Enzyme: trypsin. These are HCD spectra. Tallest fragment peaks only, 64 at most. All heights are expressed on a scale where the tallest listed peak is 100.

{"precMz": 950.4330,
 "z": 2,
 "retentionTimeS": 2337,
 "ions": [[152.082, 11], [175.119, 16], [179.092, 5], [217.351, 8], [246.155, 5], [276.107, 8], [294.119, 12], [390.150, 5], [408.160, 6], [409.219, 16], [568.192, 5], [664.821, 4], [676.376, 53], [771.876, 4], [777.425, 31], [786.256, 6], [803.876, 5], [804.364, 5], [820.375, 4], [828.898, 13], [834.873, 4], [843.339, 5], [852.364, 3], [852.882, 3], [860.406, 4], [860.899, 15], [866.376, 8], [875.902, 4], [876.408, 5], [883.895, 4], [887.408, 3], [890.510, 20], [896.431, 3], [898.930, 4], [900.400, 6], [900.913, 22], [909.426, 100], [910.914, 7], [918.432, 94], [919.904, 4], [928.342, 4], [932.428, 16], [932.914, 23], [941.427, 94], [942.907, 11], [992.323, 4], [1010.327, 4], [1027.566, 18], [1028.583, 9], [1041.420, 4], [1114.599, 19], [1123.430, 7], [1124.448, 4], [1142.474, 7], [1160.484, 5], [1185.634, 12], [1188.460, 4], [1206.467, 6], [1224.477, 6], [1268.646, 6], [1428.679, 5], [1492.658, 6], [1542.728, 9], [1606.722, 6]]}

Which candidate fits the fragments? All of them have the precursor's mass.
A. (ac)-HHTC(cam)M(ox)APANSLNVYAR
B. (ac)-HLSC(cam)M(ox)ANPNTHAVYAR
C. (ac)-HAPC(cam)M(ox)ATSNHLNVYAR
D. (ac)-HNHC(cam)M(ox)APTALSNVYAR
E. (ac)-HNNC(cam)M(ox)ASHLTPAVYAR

(ac)-HNNC(cam)M(ox)ASHLTPAVYAR, choice E.

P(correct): 0.90
Ion assignments:
152.082: a1
175.119: y1
246.155: y2
276.107: b2-H2O
294.119: b2
390.150: b3-H2O
408.160: b3
409.219: y3
568.192: b4
676.376: y6
771.876: y14-CH4SO²⁺
777.425: y7
786.256: b6
803.876: y14²⁺
828.898: y15-CH4SO²⁺
860.899: y15²⁺
890.510: y8
918.432: p-CH4SO²⁺
941.427: p-H2O²⁺
1027.566: y9
1114.599: y10
1123.430: b9
1160.484: b10-CH4SO
1185.634: y11
1206.467: b10-H2O
1224.477: b10